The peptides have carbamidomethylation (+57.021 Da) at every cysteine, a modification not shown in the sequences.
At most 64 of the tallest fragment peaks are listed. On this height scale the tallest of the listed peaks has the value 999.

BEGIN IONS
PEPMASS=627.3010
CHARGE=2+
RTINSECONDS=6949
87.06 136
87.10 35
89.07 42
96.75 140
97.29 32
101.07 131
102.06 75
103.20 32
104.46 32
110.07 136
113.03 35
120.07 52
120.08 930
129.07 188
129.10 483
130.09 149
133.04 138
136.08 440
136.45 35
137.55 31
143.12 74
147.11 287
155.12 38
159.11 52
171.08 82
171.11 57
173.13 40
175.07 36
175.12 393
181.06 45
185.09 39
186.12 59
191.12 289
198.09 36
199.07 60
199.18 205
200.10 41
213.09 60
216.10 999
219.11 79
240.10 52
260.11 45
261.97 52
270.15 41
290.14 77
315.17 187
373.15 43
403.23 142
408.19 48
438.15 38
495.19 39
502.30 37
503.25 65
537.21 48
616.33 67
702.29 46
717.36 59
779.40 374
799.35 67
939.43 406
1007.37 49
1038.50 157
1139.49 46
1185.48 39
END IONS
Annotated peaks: y1 (175.12), y2 (290.14), y3 (403.23), y4 (502.30), y6 (779.40), y7 (939.43), y8 (1038.50), b2 (216.10), b3 (315.17), b2-H2O (198.09), b2-NH3 (199.07), CYN internal (438.15), NVCY internal (537.21), imm(N) (87.06), imm(C(cam)) (133.04), imm(Y) (136.08)
First choice: TNVCYNVIDR
Posterior probability: 99%
Mods: only the fixed ones
Formula: C52H84N16O18S
Theoretical neutral mass: 1252.5870 Da
Precursor error: +0.3 ppm
Source protein: Acetyl-coenzyme A synthetase (TRIADDRAFT_27464, B3S2N4)
Protein positions: 88-97

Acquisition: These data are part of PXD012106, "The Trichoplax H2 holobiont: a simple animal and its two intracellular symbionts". Species: Trichoplax sp. H2. Recorded for this sample: material: whole animals. Proteolytic enzyme: trypsin. Note that the data were acquired on Q Exactive with HCD fragmentation.